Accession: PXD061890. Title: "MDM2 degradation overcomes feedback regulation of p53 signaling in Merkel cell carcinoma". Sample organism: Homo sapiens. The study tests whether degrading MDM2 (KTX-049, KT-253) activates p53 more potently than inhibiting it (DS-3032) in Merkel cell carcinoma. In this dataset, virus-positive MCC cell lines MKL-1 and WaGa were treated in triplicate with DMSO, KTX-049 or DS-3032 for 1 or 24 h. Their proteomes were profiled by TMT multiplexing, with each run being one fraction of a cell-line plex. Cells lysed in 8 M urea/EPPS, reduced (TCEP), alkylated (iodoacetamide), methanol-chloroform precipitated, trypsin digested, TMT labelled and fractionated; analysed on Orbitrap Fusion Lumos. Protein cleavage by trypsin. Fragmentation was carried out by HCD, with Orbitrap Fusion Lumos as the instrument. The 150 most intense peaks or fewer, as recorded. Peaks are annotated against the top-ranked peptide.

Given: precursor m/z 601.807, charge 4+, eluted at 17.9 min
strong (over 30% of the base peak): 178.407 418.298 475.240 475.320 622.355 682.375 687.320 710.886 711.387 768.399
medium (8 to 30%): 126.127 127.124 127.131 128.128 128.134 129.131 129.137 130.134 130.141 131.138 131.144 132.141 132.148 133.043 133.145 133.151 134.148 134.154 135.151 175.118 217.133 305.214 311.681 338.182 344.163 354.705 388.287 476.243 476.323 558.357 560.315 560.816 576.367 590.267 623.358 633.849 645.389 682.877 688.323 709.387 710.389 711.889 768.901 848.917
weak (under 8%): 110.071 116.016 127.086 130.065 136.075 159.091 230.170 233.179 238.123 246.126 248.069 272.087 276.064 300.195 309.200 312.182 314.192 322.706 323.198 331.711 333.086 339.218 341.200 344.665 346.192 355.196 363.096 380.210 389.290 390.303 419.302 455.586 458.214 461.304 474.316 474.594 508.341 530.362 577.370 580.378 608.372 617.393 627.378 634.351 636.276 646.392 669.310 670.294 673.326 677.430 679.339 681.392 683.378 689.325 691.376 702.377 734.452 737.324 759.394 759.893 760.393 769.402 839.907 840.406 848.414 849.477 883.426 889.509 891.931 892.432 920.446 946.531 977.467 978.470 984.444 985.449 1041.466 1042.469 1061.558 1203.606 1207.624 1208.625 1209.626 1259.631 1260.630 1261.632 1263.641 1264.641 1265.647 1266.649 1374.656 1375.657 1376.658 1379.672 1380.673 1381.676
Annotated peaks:
  175.118 y1 +R
  338.182 y2 +Y
  475.240 y3 +H
  238.123 y3^2+
  590.267 y4 +D
  687.320 y5 +P
  344.163 y5^2+
  560.315 y6^2+ +K(tmtpro)
  633.849 y7^2+ +F
  682.375 y8^2+ +P
  710.886 y9^2+ +G
  768.399 y10^2+ +D
  848.414 y11^2+ +C(cam)
  891.931 y12^2+ +S
  418.298 b1 +(tmtpro)-L
  475.320 b2 +G
  622.355 b3 +M(ox)
  709.387 b4 +S
  984.444 b6 +C(cam)D
  1041.466 b7 +G
  458.214 y3-NH3
  669.310 y5-H2O
  670.294 y5-NH3
  702.377 y9-NH3^2+
  759.394 y10-H2O^2+
  759.893 y10-NH3^2+
  839.907 y11-NH3^2+
  558.357 b3-CH4SO
  645.389 b4-CH4SO
  691.376 b4-H2O
  920.446 b6-CH4SO
  977.467 b7-CH4SO
  390.303 a1
  681.392 a4
  248.069 int(SC(cam))
  276.064 int(C(cam)D)
  333.086 int(C(cam)DG)
  363.096 int(SC(cam)D)
  530.362 int(K(tmtpro)P)
  580.378 int(FK(tmtpro))
  677.430 int(PFK(tmtpro))
  734.452 int(GPFK(tmtpro))
  889.509 int(PFK(tmtpro)PD)
  110.071 imm(H)
  133.043 imm(C(cam))
  136.075 imm(Y)
  305.214 intact tag
  126.127 reporter
  127.124 reporter
  127.131 reporter
  128.128 reporter
  128.134 reporter
  129.131 reporter
  129.137 reporter
  130.134 reporter
  130.141 reporter
  131.138 reporter
  131.144 reporter
  132.141 reporter
  132.148 reporter
  133.145 reporter
  133.151 reporter
  134.148 reporter
  134.154 reporter
  135.151 reporter
  344.665 y5^2+ isotope
  419.302 b1 isotope
  476.243 y3 isotope
  476.323 b2 isotope
  560.816 y6^2+ isotope
  623.358 b3 isotope
  634.351 y7^2+ isotope
  646.392 b4-CH4SO isotope
  682.877 y8^2+ isotope
  683.378 y8^2+ 2nd isotope
  688.323 y5 isotope
  689.325 y5 2nd isotope
  710.389 b4 isotope
  711.387 y9^2+ isotope
  711.889 y9^2+ 2nd isotope
  760.393 y10-NH3^2+ isotope
  768.901 y10^2+ isotope
  769.402 y10^2+ 2nd isotope
  840.406 y11-NH3^2+ isotope
  848.917 y11^2+ isotope
  892.432 y12^2+ isotope
  978.470 b7-CH4SO isotope
  985.449 b6 isotope
  1042.469 b7 isotope
Match: (tmtpro)-LGM(ox)SC(cam)DGPFK(tmtpro)PDHYR
How sure: confident, 99%
Also possible: nothing close
Chemical formula: C93[13C]14H164N24[15N]4O30S2
Cleavages seen: 14 of 14
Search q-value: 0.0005
Protein's organism: Homo sapiens
Cleavage: one end was not made by the enzyme